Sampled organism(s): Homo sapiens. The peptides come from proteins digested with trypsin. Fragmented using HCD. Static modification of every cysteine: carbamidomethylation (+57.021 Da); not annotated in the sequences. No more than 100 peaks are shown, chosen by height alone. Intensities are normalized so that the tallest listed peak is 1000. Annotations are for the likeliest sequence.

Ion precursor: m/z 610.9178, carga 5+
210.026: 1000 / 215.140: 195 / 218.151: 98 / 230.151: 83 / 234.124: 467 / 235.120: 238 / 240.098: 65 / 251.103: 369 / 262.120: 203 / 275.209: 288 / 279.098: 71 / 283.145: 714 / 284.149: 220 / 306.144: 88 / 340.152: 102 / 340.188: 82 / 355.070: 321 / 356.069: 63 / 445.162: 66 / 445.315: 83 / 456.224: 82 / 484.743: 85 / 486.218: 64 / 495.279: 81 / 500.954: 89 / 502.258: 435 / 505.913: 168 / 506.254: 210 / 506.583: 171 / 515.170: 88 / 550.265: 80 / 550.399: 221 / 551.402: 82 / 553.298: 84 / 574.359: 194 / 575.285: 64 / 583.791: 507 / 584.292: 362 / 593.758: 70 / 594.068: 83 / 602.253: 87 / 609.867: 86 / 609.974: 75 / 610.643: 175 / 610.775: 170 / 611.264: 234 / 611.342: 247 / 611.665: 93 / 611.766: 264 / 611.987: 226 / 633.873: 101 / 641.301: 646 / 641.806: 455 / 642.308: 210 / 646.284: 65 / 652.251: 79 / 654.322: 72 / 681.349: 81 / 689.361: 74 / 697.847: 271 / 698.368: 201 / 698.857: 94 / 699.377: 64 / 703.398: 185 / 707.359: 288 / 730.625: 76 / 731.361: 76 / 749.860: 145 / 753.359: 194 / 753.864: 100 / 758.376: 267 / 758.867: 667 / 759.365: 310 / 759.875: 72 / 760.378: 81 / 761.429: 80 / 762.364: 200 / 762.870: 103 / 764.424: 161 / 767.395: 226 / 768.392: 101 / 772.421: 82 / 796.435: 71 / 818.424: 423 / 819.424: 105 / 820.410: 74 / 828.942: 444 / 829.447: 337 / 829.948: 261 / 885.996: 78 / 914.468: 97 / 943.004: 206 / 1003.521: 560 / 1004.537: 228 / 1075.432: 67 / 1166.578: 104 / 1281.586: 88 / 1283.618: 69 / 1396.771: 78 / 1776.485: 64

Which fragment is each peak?
ion	m/z
y2	275.209
y4	445.315
y5	574.359
y6	703.398
y7	818.424
y9	1003.521
y9²⁺	502.258
y10	1166.578
y10²⁺	583.791
y11	1281.586
y11²⁺	641.301
y12²⁺	697.847
y13²⁺	762.364
y19³⁺	767.395
b2	262.120
b5	654.322
b12²⁺	764.424
b13²⁺	828.942
b15²⁺	943.004
y10-NH3²⁺	575.285
y13-H2O²⁺	753.359
b8-H2O²⁺	495.279
b11-H2O	1396.771
a2	234.124
int. TK	230.151
int. DY-CO	251.103
int. DY	279.098
int. PLE	340.188
int. PLEIDY	731.361
y10²⁺+i	584.292
y11²⁺+i	641.806
y11²⁺+2i	642.308
y13-H2O²⁺+i	753.864
y13²⁺+i	762.870
y7+i	819.424
b13²⁺+i	829.447
b13²⁺+2i	829.948

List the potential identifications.
NFTKYPKKFYPLEIDYGQDEEAVKK - 0.99